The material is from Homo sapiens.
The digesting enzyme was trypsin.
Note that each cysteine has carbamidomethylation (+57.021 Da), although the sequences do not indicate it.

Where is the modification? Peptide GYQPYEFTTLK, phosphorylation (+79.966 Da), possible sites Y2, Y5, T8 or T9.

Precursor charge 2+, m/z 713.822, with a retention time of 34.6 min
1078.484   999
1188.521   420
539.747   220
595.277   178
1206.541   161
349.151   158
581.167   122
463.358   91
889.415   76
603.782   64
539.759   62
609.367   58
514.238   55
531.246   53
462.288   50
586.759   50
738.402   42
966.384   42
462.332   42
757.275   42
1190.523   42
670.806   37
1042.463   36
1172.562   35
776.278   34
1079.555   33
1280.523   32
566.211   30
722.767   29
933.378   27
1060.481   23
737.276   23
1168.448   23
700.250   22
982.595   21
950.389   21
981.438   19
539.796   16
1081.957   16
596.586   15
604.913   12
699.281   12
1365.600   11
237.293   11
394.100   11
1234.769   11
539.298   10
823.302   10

The modification is on Y5: GYQPY[Phospho]EFTTLK. It is Y5, and not Y2, that fits y8²⁺ at 539.747, y8 at 1078.484 and y9 at 1206.541. Looking at y4 at 462.288, y5 at 609.367 and y6 at 738.402, the match is with Y5, not with T8. Y5 accounts for y4 at 462.288, y5 at 609.367 and y6 at 738.402, which T9 cannot do.

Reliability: secure
Peaks accounted for: y4 (462.288) | y5 (609.367) | y6 (738.402) | y7 (981.438) | y8 (1078.484) | y8²⁺ (539.747) | y9 (1206.541) | y9²⁺ (603.782) | b3 (349.151) | b10 (1280.523) | y8-H2O (1060.481) | y9-H2O (1188.521)